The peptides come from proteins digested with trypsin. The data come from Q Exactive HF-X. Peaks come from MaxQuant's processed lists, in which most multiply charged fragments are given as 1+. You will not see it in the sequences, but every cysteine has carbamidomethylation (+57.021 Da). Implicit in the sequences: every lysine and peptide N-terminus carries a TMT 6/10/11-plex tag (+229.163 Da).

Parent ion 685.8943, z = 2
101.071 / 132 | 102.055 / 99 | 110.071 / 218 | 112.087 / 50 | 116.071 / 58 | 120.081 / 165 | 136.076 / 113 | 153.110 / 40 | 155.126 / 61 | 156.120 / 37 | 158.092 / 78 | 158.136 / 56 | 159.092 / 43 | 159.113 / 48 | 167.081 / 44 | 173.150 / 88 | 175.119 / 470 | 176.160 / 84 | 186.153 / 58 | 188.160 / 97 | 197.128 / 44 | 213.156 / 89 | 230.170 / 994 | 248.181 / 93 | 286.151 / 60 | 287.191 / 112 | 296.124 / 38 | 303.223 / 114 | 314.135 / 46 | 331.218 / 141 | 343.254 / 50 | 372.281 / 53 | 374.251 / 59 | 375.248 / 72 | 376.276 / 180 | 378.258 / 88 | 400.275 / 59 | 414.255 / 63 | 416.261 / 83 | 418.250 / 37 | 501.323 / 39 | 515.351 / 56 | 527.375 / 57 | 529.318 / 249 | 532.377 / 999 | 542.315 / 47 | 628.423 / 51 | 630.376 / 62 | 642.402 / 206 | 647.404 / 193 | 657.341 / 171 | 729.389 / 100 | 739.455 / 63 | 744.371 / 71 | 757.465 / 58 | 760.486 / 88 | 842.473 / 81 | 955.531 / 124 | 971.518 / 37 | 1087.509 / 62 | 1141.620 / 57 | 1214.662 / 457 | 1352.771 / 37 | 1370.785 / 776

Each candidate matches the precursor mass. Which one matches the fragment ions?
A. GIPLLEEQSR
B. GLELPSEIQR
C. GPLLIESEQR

It's B: GLELPSEIQR. For the b and y ions, the match counts are 4 for A, 11 for B and 2 for C.

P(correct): 99%
Ion assignments: 101.07 (imm Q); 102.06 (imm E); 112.09 (imm R-NH3); 158.09 (y1-NH3); 175.12 (y1); 230.17 (tag ion); 286.15 (y2-NH3); 287.19 (b1); 296.12 (PSE-H2O internal); 314.14 (PSE internal); 372.28 (a2); 400.28 (b2); 416.26 (y3); 501.32 (a3); 529.32 (b3); 642.40 (b4); 729.39 (y6); 739.46 (b5); 842.47 (y7); 955.53 (b7); 971.52 (y8); 1370.79 (precursor)